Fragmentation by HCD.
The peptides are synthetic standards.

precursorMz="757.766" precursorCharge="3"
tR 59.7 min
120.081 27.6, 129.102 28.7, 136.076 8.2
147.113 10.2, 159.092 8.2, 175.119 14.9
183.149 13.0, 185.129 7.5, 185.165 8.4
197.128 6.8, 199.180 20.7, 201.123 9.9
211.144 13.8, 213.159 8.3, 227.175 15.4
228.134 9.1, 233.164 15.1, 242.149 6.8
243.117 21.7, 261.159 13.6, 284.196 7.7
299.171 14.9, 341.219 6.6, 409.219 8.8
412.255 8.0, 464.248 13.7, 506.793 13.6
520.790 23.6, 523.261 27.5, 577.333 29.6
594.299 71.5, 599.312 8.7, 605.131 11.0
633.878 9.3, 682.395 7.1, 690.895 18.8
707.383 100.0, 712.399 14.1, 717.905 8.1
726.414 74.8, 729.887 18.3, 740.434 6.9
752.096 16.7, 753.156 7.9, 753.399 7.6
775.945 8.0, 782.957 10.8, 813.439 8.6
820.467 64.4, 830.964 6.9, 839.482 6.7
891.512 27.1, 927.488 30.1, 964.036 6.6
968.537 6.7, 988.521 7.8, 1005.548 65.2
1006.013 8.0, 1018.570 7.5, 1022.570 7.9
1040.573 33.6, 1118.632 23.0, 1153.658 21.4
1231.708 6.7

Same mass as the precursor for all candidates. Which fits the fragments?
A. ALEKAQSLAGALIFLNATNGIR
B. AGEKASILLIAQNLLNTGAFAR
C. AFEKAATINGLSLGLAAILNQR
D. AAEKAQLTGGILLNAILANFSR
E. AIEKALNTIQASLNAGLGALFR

Choice D, AAEKAQLTGGILLNAILANFSR. b and y ions matched: 11 for A, 1 for B, 1 for C, 23 for D and 6 for E.

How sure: 99%
Ions assigned: [(175.12, "y1"), (409.22, "y3"), (523.26, "y4"), (594.30, "y5"), (707.38, "y6"), (820.47, "y7"), (891.51, "y8"), (1005.55, "y9"), (1118.63, "y10"), (1231.71, "y11"), (599.31, "b6"), (712.40, "b7"), (813.44, "b8"), (927.49, "b10"), (464.25, "b10^2"), (1040.57, "b11"), (520.79, "b11^2"), (1153.66, "b12"), (577.33, "b12^2"), (633.88, "b13^2"), (690.90, "b14^2"), (726.41, "b15^2"), (782.96, "b16^2"), (988.52, "y9-NH3"), (1022.57, "b11-H2O"), (717.91, "b15-NH3^2"), (752.10, "prec-NH3^3"), (185.13, "internal-AI"), (199.18, "internal-IL-CO"), (227.18, "internal-IL"), (228.13, "internal-LN"), (242.15, "internal-QL"), (284.20, "internal-GIL"), (299.17, "internal-LNA"), (341.22, "internal-LLN"), (412.26, "internal-LLNA"), (120.08, "imm. F")]